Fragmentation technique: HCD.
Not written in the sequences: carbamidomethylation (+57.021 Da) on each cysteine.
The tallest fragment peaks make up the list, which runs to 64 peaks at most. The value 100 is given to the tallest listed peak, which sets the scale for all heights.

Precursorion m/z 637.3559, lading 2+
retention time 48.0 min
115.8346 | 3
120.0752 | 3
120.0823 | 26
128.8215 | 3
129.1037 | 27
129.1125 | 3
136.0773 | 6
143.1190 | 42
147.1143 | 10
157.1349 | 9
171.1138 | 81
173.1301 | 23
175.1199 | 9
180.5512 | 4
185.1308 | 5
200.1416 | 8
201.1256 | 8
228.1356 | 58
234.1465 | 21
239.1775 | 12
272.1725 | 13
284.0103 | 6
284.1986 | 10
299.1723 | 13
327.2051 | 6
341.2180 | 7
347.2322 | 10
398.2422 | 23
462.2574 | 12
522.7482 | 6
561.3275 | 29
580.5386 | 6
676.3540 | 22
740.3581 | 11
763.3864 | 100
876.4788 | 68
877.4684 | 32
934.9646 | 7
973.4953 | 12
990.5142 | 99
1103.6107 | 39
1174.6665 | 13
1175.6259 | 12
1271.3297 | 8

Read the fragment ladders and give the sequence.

Converting the precursor at m/z 637.3559 (2+) to neutral mass gives 1272.697 Da.

In the y series, reading runs from the C-terminus and begins at water plus a proton (19.018):
y1 147.1143: +128.0965 = K
y2 234.1465: +87.0322 = S
y3 347.2322: +113.0857 = L/I
y4 462.2574: +115.0252 = D
y5 561.3275: +99.0701 = V
y6 676.3540: +115.0265 = D
y7 763.3864: +87.0324 = S
y8 876.4788: +113.0924 = L/I
y9 990.5142: +114.0354 = N
y10 1103.6107: +113.0965 = L/I
The last y ion falls 170.09 short of MH+, which corresponds to a gap (could be A + V, or G + L/I, in either order)

Take a proton (1.007) as the start and read the b series from the N-terminus:
b2 171.1138: +170.1065 = a gap (could be A + V, or G + L/I, in either order)
b3 284.1986: +113.0848 = L/I
b4 398.2422: +114.0436 = N

Together the steps give [170.1065]LNLSDVDLSK, with each open stretch written as its mass. I and L are not distinguished.

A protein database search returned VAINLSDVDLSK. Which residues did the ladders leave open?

VA accounts for the 170.1065 gap (calc. 170.106).
The peptide's calculated mass is 1272.693 Da.

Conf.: 99%
Fragment ions: y7 763.3864 | y9 990.5142 | b2 171.1138 | y8 876.4788 | internal IN 228.1356 | a2 143.1190 | y10 1103.6107 | y5 561.3275 | y1-H2O 129.1037 | internal LS-CO 173.1301 | b4 398.2422 | y6 676.3540 | y2 234.1465 | internal AIN 299.1723 | y4 462.2574 | y9-NH3 973.4953 | y1 147.1143 | b3 284.1986 | y3 347.2322 | internal AI-CO 157.1349 | internal IN-CO 200.1416 | internal LS 201.1256 | internal INL 341.2180 | internal AI 185.1308